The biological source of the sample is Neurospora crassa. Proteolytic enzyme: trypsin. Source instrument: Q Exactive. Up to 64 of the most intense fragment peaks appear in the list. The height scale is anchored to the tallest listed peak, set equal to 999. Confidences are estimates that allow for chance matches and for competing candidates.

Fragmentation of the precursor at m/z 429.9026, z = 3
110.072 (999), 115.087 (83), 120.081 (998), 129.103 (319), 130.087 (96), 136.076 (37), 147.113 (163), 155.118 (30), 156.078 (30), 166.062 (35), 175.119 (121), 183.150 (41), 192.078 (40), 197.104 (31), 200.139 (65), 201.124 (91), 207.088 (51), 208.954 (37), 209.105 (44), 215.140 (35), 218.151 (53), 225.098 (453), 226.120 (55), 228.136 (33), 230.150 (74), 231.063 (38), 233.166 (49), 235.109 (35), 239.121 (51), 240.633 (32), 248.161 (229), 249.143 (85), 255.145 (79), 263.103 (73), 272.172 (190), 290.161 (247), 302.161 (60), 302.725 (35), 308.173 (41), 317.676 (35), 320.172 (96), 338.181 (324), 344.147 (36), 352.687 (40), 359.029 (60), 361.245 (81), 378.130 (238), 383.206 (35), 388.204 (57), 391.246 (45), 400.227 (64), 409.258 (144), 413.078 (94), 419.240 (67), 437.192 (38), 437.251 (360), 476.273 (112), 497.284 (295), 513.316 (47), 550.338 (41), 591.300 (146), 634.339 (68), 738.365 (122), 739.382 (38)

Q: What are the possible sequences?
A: HSLVIFDDLTK [0.99]

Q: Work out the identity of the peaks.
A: 110.072 (imm. H), 120.081 (imm. F), 129.103 (y1-H2O), 130.087 (y1-NH3), 147.113 (y1), 197.104 (a2), 201.124 (int. SL), 207.088 (b2-H2O), 215.140 (int. LT), 225.098 (b2), 230.150 (y2-H2O), 231.063 (int. DD), 235.109 (int. FD-CO), 248.161 (y2), 263.103 (int. FD), 320.172 (b3-H2O), 338.181 (b3), 344.147 (int. DDL), 361.245 (y3), 378.130 (int. FDD), 409.258 (a4), 419.240 (b4-H2O), 437.251 (b4), 476.273 (y4), 550.338 (b5), 591.300 (y5), 738.365 (y6)

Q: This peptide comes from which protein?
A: ATP synthase subunit alpha, mitochondrial (atp-1, P37211), residues 304 to 314.

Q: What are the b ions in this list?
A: b2, b3, b4 and b5.

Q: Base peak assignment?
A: m/z 110.072 represents imm. H, namely the immonium ion of histidine.